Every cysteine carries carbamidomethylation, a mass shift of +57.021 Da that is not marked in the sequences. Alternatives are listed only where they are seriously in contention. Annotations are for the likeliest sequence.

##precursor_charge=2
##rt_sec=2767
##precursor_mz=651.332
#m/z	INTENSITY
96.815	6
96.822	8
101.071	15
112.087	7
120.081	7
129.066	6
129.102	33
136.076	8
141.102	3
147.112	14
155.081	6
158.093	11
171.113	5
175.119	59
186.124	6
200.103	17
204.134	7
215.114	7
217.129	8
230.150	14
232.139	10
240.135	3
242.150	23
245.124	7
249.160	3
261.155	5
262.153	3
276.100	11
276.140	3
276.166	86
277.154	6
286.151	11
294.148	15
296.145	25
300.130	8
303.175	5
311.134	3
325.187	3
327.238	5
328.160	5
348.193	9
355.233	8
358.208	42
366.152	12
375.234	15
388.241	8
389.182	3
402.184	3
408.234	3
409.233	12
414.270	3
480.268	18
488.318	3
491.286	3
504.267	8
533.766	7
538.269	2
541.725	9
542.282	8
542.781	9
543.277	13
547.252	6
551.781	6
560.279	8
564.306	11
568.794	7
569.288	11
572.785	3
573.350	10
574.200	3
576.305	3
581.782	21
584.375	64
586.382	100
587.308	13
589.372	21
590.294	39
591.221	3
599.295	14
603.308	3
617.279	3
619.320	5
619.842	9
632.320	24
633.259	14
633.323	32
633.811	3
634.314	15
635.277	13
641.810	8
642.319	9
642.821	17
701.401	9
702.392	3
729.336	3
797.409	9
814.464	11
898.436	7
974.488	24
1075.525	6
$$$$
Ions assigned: 358.21: y4, 129.10: y1-H2O, 642.82: precursor-NH3++, 200.10: b3, 101.07: a2, 147.11: y1, 543.28: y10-NH3++, 587.31: y11++, 814.46: y8, 701.40: y7, 642.32: precursor-H2O++, 542.78: y10-H2O++, 204.13: y2, 551.78: y10++, 129.07: b2, 186.12: y2-H2O, 328.16: b4, 261.16: y3, 729.34: b7, 311.13: b4-NH3
Candidates, best first:
1. GAAQCLQSKPGGK (confident, 99%)
Mods: only the fixed ones
Theoretical neutral mass: 1300.6558 Da
Bonds covered: 10 of 12
Measured neutral mass: 1300.649 Da

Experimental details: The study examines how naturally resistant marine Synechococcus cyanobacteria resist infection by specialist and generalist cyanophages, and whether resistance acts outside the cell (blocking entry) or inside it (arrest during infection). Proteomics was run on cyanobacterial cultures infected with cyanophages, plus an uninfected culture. Proteins were subjected to digestion with trypsin. Recorded with HCD fragmentation (instrument: Q Exactive).